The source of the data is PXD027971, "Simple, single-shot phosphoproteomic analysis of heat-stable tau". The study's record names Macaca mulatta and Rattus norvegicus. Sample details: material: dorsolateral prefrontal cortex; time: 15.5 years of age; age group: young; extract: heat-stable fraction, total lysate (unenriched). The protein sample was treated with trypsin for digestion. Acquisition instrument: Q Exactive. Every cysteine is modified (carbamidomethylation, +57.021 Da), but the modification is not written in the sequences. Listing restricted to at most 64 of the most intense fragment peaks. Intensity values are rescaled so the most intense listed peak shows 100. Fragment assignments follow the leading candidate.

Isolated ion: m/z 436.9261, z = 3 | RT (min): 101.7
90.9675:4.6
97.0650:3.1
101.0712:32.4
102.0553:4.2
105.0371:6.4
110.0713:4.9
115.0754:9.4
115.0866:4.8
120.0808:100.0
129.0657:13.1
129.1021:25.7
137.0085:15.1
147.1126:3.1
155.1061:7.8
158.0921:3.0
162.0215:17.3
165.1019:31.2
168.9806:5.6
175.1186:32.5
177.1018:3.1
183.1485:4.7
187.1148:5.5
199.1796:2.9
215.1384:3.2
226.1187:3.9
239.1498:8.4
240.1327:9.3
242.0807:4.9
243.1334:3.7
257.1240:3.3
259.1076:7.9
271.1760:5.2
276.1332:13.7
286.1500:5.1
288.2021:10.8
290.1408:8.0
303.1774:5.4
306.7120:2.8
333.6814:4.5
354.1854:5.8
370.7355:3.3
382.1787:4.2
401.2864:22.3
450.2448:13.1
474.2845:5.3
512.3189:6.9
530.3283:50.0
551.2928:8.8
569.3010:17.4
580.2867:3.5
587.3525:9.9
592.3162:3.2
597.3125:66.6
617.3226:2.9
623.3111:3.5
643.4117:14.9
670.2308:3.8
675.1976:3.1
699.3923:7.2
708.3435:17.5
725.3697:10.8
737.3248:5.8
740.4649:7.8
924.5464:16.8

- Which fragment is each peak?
  * 101.07 = a2
* 102.06 = E immonium
* 129.07 = b2
* 158.09 = y1-NH3
* 175.12 = y1
* 257.12 = b3
* 271.18 = y2-NH3
* 288.20 = y2
* 333.68 = b7²⁺
* 370.74 = y6²⁺
* 401.29 = y3
* 512.32 = y4-H2O
* 530.33 = y4
* 551.29 = b6-H2O
* 569.30 = b6
* 643.41 = y5
* 740.46 = y6
* 924.55 = y8

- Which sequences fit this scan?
  GAQKPSPLELIR
Confidence: near certain

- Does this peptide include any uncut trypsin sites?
  Missed cleavages: none.